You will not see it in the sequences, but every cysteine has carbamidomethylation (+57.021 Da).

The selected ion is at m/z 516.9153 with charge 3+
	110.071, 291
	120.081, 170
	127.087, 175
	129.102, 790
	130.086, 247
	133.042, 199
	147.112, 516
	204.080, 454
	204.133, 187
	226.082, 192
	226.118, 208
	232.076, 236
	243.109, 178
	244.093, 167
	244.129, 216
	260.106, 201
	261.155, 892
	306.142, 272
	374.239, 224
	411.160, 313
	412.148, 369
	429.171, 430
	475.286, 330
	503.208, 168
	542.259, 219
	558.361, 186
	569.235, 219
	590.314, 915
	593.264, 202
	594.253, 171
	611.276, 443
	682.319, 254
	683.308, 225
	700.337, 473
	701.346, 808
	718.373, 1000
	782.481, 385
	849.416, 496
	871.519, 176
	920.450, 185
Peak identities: [(147.112, "y1+ +K"), (261.155, "y2+ +N"), (374.239, "y3+ +I"), (475.286, "y4+ +T"), (590.314, "y5+ +D"), (718.373, "y6+ +Q"), (849.416, "y7+ +M"), (920.450, "y8+ +A"), (243.109, "b2+ +QN"), (429.171, "b4+ +AD"), (542.259, "b5+ +I"), (129.102, "y1-H2O+"), (130.086, "y1-NH3+"), (244.129, "y2-NH3+"), (701.346, "y6-NH3+"), (226.082, "b2-NH3+"), (411.160, "b4-H2O+"), (412.148, "b4-NH3+"), (611.276, "b6-H2O+"), (682.319, "b7-H2O+"), (244.093, "int(QD)"), (260.106, "int(MQ)")]
Call: QNADISAMQDTINK (confidence 99%)
Elemental formula: C62H105N19O25S | Calculated mass: 1547.7250 Da | Error: -0.6 ppm | Matched intensity: 68% | Bonds covered: 11 of 13 | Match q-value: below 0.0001 | Precursor neutral mass: 1547.724 Da | Order not fixed by the main ion series: Q1-N2, A3-D4

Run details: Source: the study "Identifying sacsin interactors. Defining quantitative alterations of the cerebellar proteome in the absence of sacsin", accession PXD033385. The study's record names Homo sapiens and Mus musculus. Sample details: strain: C57BL/6; material: cerebellum; genotype: Sacs knockout; extract: whole tissue lysate (8 M urea); method: Orbitrap Exploris 480. Proteolytic enzyme: trypsin. Fragmentation | HCD.